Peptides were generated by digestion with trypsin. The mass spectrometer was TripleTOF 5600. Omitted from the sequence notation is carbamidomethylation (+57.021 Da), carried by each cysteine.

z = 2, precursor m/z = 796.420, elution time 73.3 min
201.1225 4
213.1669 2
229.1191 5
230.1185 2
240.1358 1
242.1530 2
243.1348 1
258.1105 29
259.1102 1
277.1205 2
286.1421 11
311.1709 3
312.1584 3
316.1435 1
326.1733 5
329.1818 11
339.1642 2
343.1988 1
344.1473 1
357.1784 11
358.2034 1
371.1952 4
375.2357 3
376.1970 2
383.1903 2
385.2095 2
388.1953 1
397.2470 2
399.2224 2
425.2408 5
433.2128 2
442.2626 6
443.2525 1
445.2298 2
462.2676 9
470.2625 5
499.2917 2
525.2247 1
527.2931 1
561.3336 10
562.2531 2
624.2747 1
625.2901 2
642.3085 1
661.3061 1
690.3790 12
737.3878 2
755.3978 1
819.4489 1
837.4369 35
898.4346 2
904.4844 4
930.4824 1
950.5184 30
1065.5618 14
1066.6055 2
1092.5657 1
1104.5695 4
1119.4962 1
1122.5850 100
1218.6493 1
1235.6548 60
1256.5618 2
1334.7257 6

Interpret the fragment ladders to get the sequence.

The precursor at m/z 796.420 with charge 2+ has a neutral mass of 1590.825 Da.

Stepping through the y ions from the C-terminus, beginning from water plus a proton (19.018):
y? 375.2357: +356.2179 = an unassigned stretch
y? 462.2676: +87.0319 = S
y? 561.3336: +99.0660 = V
y? 690.3790: +129.0454 = E
y? 837.4369: +147.0579 = F
y? 950.5184: +113.0815 = L/I
y? 1065.5618: +115.0434 = D
y? 1122.5850: +57.0232 = G
y? 1235.6548: +113.0698 = L/I
y? 1334.7257: +99.0709 = V
Remaining mass between the last y ion and MH+: 257.11 = perhaps A + W, or E + Q (order unknown)

Take a proton (1.007) as the start and read the b series from the N-terminus:
b? 258.1105: +257.1032 = perhaps A + W, or C(+57.02) + P, or E + Q (order unknown)
b? 357.1784: +99.0679 = V
b? 470.2625: +113.0841 = L/I
b? 642.3085: +172.0460 = perhaps D + G (order unknown)
b? 755.3978: +113.0893 = L/I

Reading, N- to C-terminus: {257.1032}VLGDLFEVS{356.2179} (unresolved stretches are given as masses). Each L may be isoleucine.

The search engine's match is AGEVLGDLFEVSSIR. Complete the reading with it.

257.1032 Da is AGE, whose residues add up to 257.101.
356.2179 Da is SIR, whose residues add up to 356.217.
Calculated mass 1590.825 Da; observed 1590.825 Da.

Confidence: almost certain
Peaks accounted for:
m/z 201.1225: SI internal
m/z 229.1191: EV internal
m/z 258.1105: b3
m/z 259.1102: FE-H2O internal
m/z 277.1205: FE internal
m/z 286.1421: GEV internal
m/z 329.1818: a4
m/z 339.1642: b4-H2O
m/z 357.1784: b4
m/z 358.2034: y3-NH3
m/z 375.2357: y3
m/z 385.2095: VLGD internal
m/z 399.2224: GEVL internal
m/z 462.2676: y4
m/z 470.2625: b5
m/z 561.3336: y5
m/z 642.3085: b7
m/z 690.3790: y6
m/z 737.3878: b8-H2O
m/z 755.3978: b8
m/z 819.4489: y7-H2O
m/z 837.4369: y7
m/z 950.5184: y8
m/z 1065.5618: y9
m/z 1104.5695: y10-H2O
m/z 1122.5850: y10
m/z 1218.6493: y11-NH3
m/z 1235.6548: y11
m/z 1334.7257: y12